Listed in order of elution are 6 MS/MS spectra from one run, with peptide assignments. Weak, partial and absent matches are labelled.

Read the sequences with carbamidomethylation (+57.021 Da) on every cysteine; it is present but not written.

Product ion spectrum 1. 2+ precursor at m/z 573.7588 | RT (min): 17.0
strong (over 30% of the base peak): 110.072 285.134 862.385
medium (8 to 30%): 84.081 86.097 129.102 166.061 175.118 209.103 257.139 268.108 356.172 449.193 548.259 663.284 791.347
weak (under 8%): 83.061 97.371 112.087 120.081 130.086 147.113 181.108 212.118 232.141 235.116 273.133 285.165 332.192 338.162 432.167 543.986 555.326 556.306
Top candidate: FHAGAN[Deamidated]VGCGR (high, 99%)
Modified residues: deamidation on N6 | Calculated mass: 1145.5036 Da | Mass error: -0.5 ppm | Cleavages seen: 7 of 10
Matched peaks: 110.072 = immonium H, 112.087 = immonium R-NH3, 120.081 = immonium F, 175.118 = y1, 181.108 = internal HA-CO, 209.103 = internal HA, 232.141 = y2, 257.139 = a2, 285.134 = b2, 338.162 = b3-H2O, 356.172 = b3, 432.167 = y4-NH3, 449.193 = y4, 548.259 = y5, 663.284 = y6, 791.347 = y8, 862.385 = y9

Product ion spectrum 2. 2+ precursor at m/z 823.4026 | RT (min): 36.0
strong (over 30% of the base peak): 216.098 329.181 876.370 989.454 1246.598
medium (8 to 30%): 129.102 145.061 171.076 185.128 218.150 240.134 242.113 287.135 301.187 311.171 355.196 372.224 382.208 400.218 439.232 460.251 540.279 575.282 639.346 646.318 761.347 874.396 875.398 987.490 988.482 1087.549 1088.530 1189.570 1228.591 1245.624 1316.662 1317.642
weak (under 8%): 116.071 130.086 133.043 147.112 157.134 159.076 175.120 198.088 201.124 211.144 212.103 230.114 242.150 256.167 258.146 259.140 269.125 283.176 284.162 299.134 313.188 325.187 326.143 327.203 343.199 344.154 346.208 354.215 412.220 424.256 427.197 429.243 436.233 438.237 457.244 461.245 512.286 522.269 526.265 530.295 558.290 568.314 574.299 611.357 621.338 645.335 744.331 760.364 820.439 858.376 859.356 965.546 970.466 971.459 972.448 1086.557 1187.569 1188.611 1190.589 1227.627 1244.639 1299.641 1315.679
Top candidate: SGALAGTVLN[Deamidated]DAN[Deamidated]NQAK (fairly high, 90%) or SGALAGTVLN[Deamidated]DANN[Deamidated]QAK (very low, 5%)
The doubt is over which residue is modified.
Modified residues: deamidation on N10 and deamidation on N13 | Calculated mass: 1644.7955 Da | Mass error: -2.9 ppm | Cleavages seen: 15 of 16
Matched peaks, assuming the first: 129.102 = y1-H2O, 130.086 = y1-NH3, 145.061 = b2, 147.112 = y1, 157.134 = internal AL-CO, 159.076 = internal GT, 185.128 = internal AL, 198.088 = b3-H2O, 201.124 = y2-NH3, 212.103 = internal AGT-H2O, 216.098 = b3, 218.150 = y2, 230.114 = internal AGT, 240.134 = internal GTV-H2O, 242.150 = internal GAL, 256.167 = internal ALA, 258.146 = internal GTV, 301.187 = a4, 311.171 = b4-H2O, 313.188 = internal GALA, 329.181 = b4, 343.199 = internal LAGT, 346.208 = y3, 372.224 = a5, 382.208 = b5-H2O, 400.218 = b5, 429.243 = a6, 439.232 = b6-H2O, 457.244 = b6, 460.251 = y4, 530.295 = a7, 540.279 = b7-H2O, 558.290 = b7, 575.282 = y5, 639.346 = b8-H2O, 646.318 = y6, 761.347 = y7, 859.356 = y8-NH3, 876.370 = y8, 989.454 = y9, 1088.530 = y10, 1189.570 = y11, 1228.591 = y12-H2O, 1246.598 = y12, 1317.642 = y13

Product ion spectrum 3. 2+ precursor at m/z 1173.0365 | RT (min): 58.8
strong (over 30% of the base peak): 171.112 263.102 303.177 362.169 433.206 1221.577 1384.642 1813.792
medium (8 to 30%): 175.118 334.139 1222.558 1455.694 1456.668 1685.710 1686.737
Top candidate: FDVAVGAN[Deamidated]DAYGQYDENLVQR (low, 40%)
Matched peaks: 171.112 = internal VA, 175.118 = y1, 263.102 = b2, 303.177 = y2, 362.169 = b3, 433.206 = b4, 1221.577 = y10, 1384.642 = y11, 1813.792 = y16

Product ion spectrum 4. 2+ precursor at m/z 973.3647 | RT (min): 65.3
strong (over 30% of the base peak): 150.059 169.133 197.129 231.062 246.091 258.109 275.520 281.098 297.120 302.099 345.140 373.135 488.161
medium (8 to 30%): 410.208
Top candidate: N[Deamidated]DAADLGAAGGMGGMGGM[Oxidation]GGMM (very low, 30%) or N[Deamidated]DAADLGAAGGMGGM[Oxidation]GGMGGMM (very low, 25%) or N[Deamidated]DAADLGAAGGM[Oxidation]GGMGGMGGMM (very low, 25%)
The doubt is over which residue is modified.
Matched peaks, assuming the first: 150.059 = y1, 231.062 = b2, 246.091 = internal GGM, 258.109 = internal DAA, 281.098 = y2, 302.099 = b3, 345.140 = a4, 373.135 = b4, 488.161 = b5

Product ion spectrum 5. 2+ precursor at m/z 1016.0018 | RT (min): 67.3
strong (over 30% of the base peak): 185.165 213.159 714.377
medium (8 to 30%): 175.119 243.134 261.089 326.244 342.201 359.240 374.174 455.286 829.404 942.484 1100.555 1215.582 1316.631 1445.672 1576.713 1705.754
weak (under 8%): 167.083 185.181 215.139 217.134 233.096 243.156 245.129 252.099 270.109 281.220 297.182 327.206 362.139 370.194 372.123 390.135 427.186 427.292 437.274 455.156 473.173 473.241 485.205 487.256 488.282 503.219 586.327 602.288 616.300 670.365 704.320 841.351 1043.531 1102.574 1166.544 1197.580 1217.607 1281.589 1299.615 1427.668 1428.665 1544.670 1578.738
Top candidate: LVIEMETN[Deamidated]GTIDPEEAIR (high, 99%)
Modified residues: deamidation on N8 | Calculated mass: 2029.9878 Da | Mass error: +0.6 ppm | Cleavages seen: 14 of 17
Matched peaks: 175.119 = y1, 185.165 = a2, 213.159 = b2, 215.139 = internal TI, 233.096 = internal EM-CO, 243.134 = internal IE, 261.089 = internal EM, 326.244 = b3, 342.201 = internal VIE, 359.240 = y3, 362.139 = internal MET, 372.123 = internal EME-H2O, 374.174 = internal IEM, 390.135 = internal EME, 427.292 = a4, 437.274 = b4-H2O, 455.286 = b4, 473.241 = internal VIEM, 488.282 = y4, 503.219 = internal IEME, 586.327 = b5, 714.377 = y6, 829.404 = y7, 942.484 = y8, 1043.531 = y9, 1100.555 = y10, 1197.580 = y11-H2O, 1215.582 = y11, 1299.615 = b12-H2O, 1316.631 = y12, 1427.668 = y13-H2O, 1428.665 = y13-H2O M+1, 1445.672 = y13, 1576.713 = y14, 1705.754 = y15

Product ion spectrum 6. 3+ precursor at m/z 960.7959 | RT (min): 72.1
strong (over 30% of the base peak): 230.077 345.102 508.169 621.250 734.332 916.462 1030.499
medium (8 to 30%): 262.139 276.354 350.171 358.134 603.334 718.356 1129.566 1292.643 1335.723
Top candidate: NDDYLILDAVNN[Deamidated]QVYVNPTN[Deamidated]EVIDK (low, 45%) or NDDYLILDAVN[Deamidated]NQVYVNPTN[Deamidated]EVIDK (low, 45%) or NDDYLILDAVNNQ[Deamidated]VYVNPTN[Deamidated]EVIDK (very low, 5%)
The doubt is over which residue is modified.
Matched peaks, assuming the first: 230.077 = b2, 262.139 = y2, 345.102 = b3, 358.134 = internal NN[Deamidated]Q, 508.169 = b4, 603.334 = y5, 621.250 = b5, 718.356 = y6, 734.332 = b6, 916.462 = y8, 1030.499 = y9, 1129.566 = y10, 1292.643 = y11

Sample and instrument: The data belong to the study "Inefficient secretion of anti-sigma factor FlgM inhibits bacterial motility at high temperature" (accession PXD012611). The origin of the sample is Escherichia coli. Conditions of this sample: run type: fraction series; material: cells; pool: peptides of all growth temperatures (37°C and 42°C); extract: high pH reversed-phase peptide fraction. The protease used was trypsin. Which instrument? Q Exactive.